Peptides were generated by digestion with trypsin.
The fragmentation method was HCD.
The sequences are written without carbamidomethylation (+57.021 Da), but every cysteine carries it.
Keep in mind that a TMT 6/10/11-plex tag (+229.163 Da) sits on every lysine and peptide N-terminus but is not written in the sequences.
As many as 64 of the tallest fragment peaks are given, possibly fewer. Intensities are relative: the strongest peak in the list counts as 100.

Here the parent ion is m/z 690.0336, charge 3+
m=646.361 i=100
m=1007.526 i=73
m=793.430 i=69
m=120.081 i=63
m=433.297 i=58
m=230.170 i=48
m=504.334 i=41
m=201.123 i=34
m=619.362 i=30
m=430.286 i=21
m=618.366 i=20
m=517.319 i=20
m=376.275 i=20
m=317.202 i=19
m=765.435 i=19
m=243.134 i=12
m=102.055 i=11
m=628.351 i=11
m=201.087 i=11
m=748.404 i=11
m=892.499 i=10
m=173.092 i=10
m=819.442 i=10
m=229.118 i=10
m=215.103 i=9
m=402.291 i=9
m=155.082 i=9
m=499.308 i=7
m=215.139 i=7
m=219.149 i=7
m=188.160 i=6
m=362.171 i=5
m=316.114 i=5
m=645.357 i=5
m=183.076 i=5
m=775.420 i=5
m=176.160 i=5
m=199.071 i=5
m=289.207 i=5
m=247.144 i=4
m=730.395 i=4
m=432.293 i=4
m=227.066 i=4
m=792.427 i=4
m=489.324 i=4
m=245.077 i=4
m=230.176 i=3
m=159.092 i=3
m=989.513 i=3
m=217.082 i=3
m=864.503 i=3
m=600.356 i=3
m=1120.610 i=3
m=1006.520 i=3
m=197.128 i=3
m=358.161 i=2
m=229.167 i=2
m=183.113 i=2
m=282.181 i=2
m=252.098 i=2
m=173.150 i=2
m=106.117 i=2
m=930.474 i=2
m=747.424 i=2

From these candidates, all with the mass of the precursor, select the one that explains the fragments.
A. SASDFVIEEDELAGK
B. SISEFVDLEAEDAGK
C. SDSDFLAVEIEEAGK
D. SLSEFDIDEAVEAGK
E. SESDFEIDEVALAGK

Candidate B. Totals of matched b and y ions: 4 for A, 14 for B, 5 for C, 8 for D and 4 for E.

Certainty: 99%
Fragment ions: y1 376.275, y2 433.297, y3 504.334, y4 619.362, y5 748.404, y6 819.442, b1 317.202, b2 430.286, b3 517.319, b4 646.361, b5 793.430, b6 892.499, b7 1007.526, b8 1120.610, y5-H2O 730.395, y7-H2O 930.474, b3-H2O 499.308, b4-H2O 628.351, b5-H2O 775.420, b7-H2O 989.513, a1 289.207, a2 402.291, a3 489.324, a4 618.366, a5 765.435, a6 864.503, internal EA-CO 173.092, internal EA-H2O 183.076, internal IS-H2O 183.113, internal SE-H2O 199.071, internal EA 201.087, internal IS 201.123, internal VD 215.103, internal LE-CO 215.139, internal SE 217.082, internal FV-CO 219.149, internal ED-H2O 227.066, internal DL 229.118, internal LE 243.134, internal ED 245.077, internal FV 247.144, internal AED 316.114, internal DLE 358.161, internal FVD 362.171, imm E 102.055, imm F 120.081, intact tag 230.170